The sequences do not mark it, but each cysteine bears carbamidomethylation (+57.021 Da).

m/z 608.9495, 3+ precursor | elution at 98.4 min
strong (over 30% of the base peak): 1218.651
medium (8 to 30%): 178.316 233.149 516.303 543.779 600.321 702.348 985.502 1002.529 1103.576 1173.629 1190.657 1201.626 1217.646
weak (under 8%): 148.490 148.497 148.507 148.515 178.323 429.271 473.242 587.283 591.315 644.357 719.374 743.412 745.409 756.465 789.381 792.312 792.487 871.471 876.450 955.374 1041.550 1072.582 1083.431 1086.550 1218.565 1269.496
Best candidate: VMLPVADQYDCITHY
Probability correct: 90%
Calculated mass: 1823.8222 Da
Explained intensity: 6%
Protein match: Haptoglobin-related protein (HPR, P00739)
Position in protein: 241-255
Taxon: Homo sapiens
Fragment assignments: {"743.412": "c7", "792.312": "z6", "871.471": "c8", "955.374": "z7", "1083.431": "z8", "1269.496": "z10"}

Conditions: Source species: Homo sapiens. Conditions of this sample: method: Orbitrap Fusion Lumos, chymotrypsin digest, EThcD. Digest: chymotrypsin. Which fragmentation method? EThcD.